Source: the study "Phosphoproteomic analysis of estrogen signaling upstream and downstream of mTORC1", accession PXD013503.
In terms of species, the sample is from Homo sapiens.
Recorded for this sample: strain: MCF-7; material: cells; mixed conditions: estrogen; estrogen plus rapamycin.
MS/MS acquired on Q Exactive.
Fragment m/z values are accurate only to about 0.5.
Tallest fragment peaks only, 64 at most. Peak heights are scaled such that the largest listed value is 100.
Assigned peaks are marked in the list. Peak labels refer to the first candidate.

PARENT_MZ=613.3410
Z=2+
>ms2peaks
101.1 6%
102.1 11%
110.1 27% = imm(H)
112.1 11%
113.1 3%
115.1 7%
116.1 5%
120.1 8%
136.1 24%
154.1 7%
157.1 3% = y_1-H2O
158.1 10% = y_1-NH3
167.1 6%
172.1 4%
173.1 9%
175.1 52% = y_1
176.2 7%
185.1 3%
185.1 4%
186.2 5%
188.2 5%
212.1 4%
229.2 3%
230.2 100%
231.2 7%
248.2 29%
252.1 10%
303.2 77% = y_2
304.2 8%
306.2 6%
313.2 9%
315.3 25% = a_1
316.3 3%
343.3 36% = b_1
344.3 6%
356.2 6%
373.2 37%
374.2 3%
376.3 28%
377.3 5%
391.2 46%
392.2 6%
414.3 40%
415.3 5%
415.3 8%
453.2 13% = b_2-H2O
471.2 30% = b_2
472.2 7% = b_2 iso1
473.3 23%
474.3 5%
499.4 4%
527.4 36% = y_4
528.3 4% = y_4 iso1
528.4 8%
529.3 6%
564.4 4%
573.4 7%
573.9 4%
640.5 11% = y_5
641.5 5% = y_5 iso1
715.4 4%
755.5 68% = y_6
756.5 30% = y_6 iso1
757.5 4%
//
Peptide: [+229.1629]-IQDIHSQR
Match probability: 0.90
PTMs: a TMT 6/10/11-plex tag on the N-terminus; Elemental formula: C49[13C]4H89N16[15N]O16; Theoretical neutral mass: 1224.6778 Da; Error: -8.4 ppm; Cleavages seen: 6 of 7; Protein: RNA-binding protein 20 (RBM20, Q5T481); Taxon: Homo sapiens